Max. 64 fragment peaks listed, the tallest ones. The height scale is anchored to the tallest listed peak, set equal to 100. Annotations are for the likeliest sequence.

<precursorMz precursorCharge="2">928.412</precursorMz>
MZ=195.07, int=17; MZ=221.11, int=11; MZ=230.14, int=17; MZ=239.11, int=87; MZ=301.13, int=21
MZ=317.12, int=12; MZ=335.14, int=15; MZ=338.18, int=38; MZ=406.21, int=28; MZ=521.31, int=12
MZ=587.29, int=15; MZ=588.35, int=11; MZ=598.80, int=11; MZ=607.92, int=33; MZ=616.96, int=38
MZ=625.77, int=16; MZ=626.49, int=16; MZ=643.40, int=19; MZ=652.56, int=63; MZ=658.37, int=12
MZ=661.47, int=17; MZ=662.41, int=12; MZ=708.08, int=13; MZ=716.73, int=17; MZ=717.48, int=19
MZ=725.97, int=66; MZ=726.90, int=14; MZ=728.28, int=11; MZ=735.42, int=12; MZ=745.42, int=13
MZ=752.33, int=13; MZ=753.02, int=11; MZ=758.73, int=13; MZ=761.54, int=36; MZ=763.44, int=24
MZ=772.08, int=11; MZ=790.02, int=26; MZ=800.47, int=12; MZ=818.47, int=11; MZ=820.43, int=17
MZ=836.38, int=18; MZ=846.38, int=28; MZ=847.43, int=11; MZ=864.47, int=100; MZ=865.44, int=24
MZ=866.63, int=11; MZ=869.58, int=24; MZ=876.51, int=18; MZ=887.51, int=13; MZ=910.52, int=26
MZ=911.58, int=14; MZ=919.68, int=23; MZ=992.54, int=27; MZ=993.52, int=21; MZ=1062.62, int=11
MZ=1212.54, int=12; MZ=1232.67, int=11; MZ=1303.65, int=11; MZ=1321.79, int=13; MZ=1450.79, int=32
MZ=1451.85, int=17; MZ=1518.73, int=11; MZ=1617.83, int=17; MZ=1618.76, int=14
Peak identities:
335.14 → y(4)
406.21 → y(5)
992.54 → y(11)
1518.73 → y(16)
239.11 → b(2)
338.18 → b(3)
626.49 → b(6)
763.44 → b(7)
864.47 → b(8)
1062.62 → b(10)
1321.79 → b(13)
661.47 → b(13)++
1450.79 → b(14)
725.97 → b(14)++
761.54 → b(15)++
790.02 → b(16)++
818.47 → b(17)++
317.12 → y(4)-H2O
1212.54 → y(13)-H2O
521.31 → b(5)-H2O
745.42 → b(7)-H2O
846.38 → b(8)-H2O
1232.67 → b(12)-H2O
1303.65 → b(13)-H2O
652.56 → b(13)-H2O++
735.42 → a(7)
836.38 → a(8)
221.11 → y(2) or b(2)-H2O
1617.83 → y(17) or b(17)-H2O
919.68 → p-H2O++
865.44 → b(8) iso1
993.52 → y(11) iso1
1451.85 → b(14) iso1
Matches: {"THVNSSHTPTTSAEAGGDS": "99%"}
Matched intensity: 63%; Bonds covered: 11 of 18; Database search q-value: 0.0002; Taxon: Trypanosoma brucei; Neutral mass: 1854.809 Da; Order taken from the database: T1-H2, N4-S6, P9-T10, T11-A13, D18-S19

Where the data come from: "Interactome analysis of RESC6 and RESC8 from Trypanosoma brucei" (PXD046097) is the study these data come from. Species of origin: Trypanosoma brucei. The protein sample was treated with trypsin for digestion. How were the spectra acquired? On Orbitrap Fusion Lumos, using HCD. Fragment tolerance: 0.5 m/z.